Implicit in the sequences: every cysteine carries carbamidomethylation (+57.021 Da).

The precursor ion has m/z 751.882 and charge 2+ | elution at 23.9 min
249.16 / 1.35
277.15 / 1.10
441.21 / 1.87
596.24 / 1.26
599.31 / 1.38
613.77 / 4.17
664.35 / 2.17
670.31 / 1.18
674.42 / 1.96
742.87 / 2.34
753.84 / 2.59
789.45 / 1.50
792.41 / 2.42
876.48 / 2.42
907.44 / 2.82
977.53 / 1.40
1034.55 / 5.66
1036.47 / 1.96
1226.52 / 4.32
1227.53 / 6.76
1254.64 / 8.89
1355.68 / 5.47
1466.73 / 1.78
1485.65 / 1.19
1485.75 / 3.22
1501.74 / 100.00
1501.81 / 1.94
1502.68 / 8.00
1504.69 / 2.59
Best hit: FTGYGTSDKNTALK - near certain, 99%
PTMs: none | Calculated mass: 1501.7413 Da | Intensity explained: 22% | Cleavages seen: 8 of 13 | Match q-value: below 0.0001 | Order taken from the database: K9-K14
What each peak is: y6 674.42; y7 789.45; y8 876.48; y9 977.53; y10 1034.55; y11++ 599.31; y12 1254.64; y13 1355.68; b12-NH3 1226.52; b12-NH3++ 613.77; p-H2O++ 742.87

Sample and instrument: The material is from Chryseobacterium nematophagum. The peptides come from proteins digested with trypsin. Acquisition instrument: timsTOF HT.